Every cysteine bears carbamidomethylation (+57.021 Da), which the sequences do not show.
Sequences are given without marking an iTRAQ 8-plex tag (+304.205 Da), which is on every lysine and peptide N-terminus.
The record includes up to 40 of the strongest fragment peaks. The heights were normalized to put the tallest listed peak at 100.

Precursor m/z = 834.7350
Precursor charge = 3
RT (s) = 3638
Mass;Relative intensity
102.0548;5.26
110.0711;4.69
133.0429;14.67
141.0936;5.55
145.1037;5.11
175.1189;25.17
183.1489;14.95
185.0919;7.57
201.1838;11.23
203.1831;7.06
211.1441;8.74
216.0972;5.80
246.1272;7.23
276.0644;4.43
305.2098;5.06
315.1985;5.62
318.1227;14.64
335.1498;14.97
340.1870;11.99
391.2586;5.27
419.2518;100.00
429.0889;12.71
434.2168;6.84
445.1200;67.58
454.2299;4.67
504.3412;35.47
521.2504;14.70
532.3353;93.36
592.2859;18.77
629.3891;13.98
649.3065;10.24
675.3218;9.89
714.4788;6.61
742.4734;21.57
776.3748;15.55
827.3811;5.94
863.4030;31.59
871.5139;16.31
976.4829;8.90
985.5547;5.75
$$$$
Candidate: NLPIENTTDCLSTM[+15.9949]ASVCR - 99%
PTMs: oxidation on M14 | Chemical formula: C94[13C]7H172N29[15N]O37S3 | Calculated monoisotopic mass: 2501.1867 Da | Intensity explained: 78% | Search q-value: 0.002 | From protein: Fam49b protein (Cyrib, B2GUZ9) | Neutral mass: 2501.183 Da
Ions assigned: [(419.2518, "b1"), (532.3353, "b2"), (504.3412, "a2"), (863.4030, "y8-CH4SO"), (175.1189, "y1"), (742.4734, "b4"), (592.2859, "y5"), (871.5139, "b5"), (776.3748, "y7-CH4SO"), (335.1498, "y2"), (183.1489, "internal LP-CO"), (521.2504, "y4"), (133.0429, "immonium C(cam)"), (318.1227, "y2-NH3"), (629.3891, "b3"), (340.1870, "internal PIE"), (675.3218, "y6-CH4SO"), (976.4829, "y9-CH4SO"), (211.1441, "internal LP"), (434.2168, "y3"), (714.4788, "a4"), (216.0972, "internal NT"), (985.5547, "b6"), (391.2586, "a1"), (102.0548, "immonium E"), (305.2098, "intact tag"), (454.2299, "internal PIEN"), (276.0644, "internal DC")]

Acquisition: Organism: Rattus rattus. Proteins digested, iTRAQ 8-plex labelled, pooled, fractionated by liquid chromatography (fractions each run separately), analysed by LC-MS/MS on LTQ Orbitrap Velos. The sample: material: INS-1E insulinoma cells; strain: INS-1E. Digestion: trypsin. The spectra come from LTQ Orbitrap Velos, and fragmentation was by HCD.